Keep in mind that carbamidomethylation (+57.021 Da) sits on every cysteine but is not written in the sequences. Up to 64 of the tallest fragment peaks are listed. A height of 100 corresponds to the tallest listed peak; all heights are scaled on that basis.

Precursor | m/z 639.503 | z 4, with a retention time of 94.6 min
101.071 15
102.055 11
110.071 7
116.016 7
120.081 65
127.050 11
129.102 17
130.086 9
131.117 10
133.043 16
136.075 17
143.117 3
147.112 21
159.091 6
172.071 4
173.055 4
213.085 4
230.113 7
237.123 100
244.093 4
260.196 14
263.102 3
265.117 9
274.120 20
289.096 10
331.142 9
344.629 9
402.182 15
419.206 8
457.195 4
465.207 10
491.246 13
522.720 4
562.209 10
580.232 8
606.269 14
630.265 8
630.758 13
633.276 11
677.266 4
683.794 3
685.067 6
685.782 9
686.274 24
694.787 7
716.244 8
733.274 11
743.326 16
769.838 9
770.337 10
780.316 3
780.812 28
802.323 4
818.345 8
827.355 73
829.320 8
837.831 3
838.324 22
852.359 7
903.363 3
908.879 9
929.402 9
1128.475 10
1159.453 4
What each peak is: y1 +K 147.11; y4 +SQE 491.25; y5 +D 606.27; y6 +H 743.33; y7 +W 929.40; y7²⁺ 465.21; y8²⁺ +D 522.72; y9 +N(deam) 1159.45; y9²⁺ 580.23; y10²⁺ +T 630.76; y11²⁺ +Q 694.79; y13²⁺ +GD 780.81; y14²⁺ +D 838.32; b2 +LC 274.12; b3 +G 331.14; b4 +A 402.18; b5 +C 562.21; b7 +GN 733.27; y1-H2O 129.10; y1-NH3 130.09; y4-H2O²⁺ 237.12; y11-H2O²⁺ 685.78; y11-NH3²⁺ 686.27; y14-H2O²⁺ 829.32; b7-NH3 716.24; int GN 172.07; int DG 173.06; int QT 230.11; int DQ 244.09; int FD 263.10; int CGA 289.10; Q immonium 101.07; E immonium 102.06; H immonium 110.07; F immonium 120.08; C(cam) immonium 133.04; W immonium 159.09
Peptide: LCGACGNFDGDQTN(deam)DWHDSQEK
Conf.: 95%
Runners-up: none in contention
Mods: deamidation on N14; Elemental formula: C103H147N31O42S2; Theoretical neutral mass: 2553.9761 Da; Bonds covered: 16 of 21; Species: Homo sapiens; Order not shown by the fragments: L1-C2, G6-N7, G10-D11, S19-E21

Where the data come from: Species sampled: Homo sapiens. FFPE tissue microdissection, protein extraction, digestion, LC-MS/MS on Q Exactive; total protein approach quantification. Sample details: material: colorectal tissue, microdissected cells (FFPE); clinical group: normal mucosa. Proteolysis: trypsin. The fragmentation method was HCD.